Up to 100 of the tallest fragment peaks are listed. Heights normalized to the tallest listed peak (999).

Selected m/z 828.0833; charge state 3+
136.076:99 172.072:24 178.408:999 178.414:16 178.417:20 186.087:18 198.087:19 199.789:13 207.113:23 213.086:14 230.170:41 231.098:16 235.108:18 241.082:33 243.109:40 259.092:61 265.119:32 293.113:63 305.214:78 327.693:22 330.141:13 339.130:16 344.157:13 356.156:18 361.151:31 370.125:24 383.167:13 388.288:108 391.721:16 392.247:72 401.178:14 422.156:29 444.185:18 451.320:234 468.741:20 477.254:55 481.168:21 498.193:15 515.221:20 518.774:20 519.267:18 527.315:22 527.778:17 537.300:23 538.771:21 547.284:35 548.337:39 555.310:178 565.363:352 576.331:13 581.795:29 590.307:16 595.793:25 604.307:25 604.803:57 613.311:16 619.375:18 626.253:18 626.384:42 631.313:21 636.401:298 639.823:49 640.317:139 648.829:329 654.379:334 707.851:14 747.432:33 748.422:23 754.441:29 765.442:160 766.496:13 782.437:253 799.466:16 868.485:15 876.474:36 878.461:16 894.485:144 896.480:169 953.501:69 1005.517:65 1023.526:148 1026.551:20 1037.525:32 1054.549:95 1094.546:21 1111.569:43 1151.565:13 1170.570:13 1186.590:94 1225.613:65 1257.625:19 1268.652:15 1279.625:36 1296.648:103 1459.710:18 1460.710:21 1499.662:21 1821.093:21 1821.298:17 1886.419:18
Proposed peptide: (+304.21)-SYVQNGTGNAYEEEANK(+304.21)
Confidence: 99%
Could also be: -
Calculated monoisotopic mass: 2481.2269 Da
Precursor mass error: +0.5 ppm
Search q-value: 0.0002
Protein: CCR4-NOT transcription complex subunit 7 (CNOT7, Q9UIV1)
Location: 267-283
Species: Homo sapiens
Precursor neutral mass: 2481.228 Da
Peptide ends: one end was not made by the enzyme
Residues the ladder does not order: none
Explained peaks: Y immonium = 136.076; internal NG = 172.072; internal NA = 186.087; internal AY-CO = 207.113; internal EE-CO = 231.098; internal AY = 235.108; internal EE-H2O = 241.082; internal QN = 243.109; internal EE = 259.092; internal YE-CO = 265.119; internal YE = 293.113; tag ion = 305.214; internal NGTG = 330.141; internal TGNA = 344.157; b(1) = 392.247; internal QNGT = 401.178; internal YEE = 422.156; y(1) = 451.320; a(2) = 527.315; b(2)-H2O = 537.300; y(2)-NH3 = 548.337; b(2) = 555.310; y(2) = 565.363; y(3)-NH3 = 619.375; a(3) = 626.384; y(3) = 636.401; b(3) = 654.379; y(4)-H2O = 747.432; y(4)-NH3 = 748.422; a(4) = 754.441; y(4) = 765.442; b(4) = 782.437; a(5) = 868.485; y(5)-H2O = 876.474; b(5)-H2O = 878.461; y(5) = 894.485; b(5) = 896.480; b(6) = 953.501; y(6)-H2O = 1005.517; y(6) = 1023.526; a(7) = 1026.551; b(7)-NH3 = 1037.525; b(7) = 1054.549; b(8)-NH3 = 1094.546; b(8) = 1111.569; y(7) = 1186.590; b(9) = 1225.613; y(8) = 1257.625; a(10) = 1268.652; b(10)-NH3 = 1279.625; b(10) = 1296.648; b(11) = 1459.710; b(11) 13C = 1460.710

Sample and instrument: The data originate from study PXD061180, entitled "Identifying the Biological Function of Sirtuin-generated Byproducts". Taxonomy: Homo sapiens. Sample details: strain: HCT116; material: cell lysate; extract: soluble fraction after 48-58 °C heat gradient; multiplexed treatments: water control, O-acetyl-ADP-ribose, ADP-ribose, nicotinamide, NAD, AMP (1 mM each). The enzyme used for digestion was trypsin. Fragmentation: HCD; instrument: Orbitrap Fusion Lumos.